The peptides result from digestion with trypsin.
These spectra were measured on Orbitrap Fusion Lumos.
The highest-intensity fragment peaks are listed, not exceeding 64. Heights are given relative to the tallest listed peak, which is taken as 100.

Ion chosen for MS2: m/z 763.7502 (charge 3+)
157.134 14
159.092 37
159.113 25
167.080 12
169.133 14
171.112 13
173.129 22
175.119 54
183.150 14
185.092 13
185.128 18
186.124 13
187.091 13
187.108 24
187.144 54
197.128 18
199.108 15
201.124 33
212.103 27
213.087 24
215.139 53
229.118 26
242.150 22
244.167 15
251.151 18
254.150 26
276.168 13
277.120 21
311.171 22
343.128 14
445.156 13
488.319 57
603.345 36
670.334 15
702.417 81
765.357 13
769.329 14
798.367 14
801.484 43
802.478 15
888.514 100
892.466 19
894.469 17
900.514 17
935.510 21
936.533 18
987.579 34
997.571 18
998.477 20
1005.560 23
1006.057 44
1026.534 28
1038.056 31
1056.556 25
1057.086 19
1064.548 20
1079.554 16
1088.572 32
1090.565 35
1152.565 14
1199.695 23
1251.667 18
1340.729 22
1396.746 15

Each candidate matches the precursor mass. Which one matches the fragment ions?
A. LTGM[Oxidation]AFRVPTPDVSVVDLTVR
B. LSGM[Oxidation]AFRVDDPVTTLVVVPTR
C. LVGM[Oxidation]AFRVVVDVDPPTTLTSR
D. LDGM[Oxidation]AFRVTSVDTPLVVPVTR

(A)
Matched fragment ions of the b and y series: 13 for A, 4 for B, 2 for C and 4 for D.

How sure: high, 99%
Assigned peaks: VS-CO internal at 159.113, PT-CO internal at 171.112, TV-CO internal at 173.129, y1 at 175.119, PD-CO internal at 185.092, VS internal at 187.108, a2 at 187.144, b2-H2O at 197.128, PT internal at 199.108, TV internal at 201.124, PD internal at 213.087, b2 at 215.139, DL internal at 229.118, a3 at 244.167, b3-H2O at 254.150, y4 at 488.319, y5 at 603.345, y6 at 702.417, y7 at 801.484, y8 at 888.514, b8 at 892.466, y16^2 at 900.514, y9 at 987.579, y19-CH4SO^2 at 1006.057, y19^2 at 1038.056, y20-H2O^2 at 1079.554, y20^2 at 1088.572, b10 at 1090.565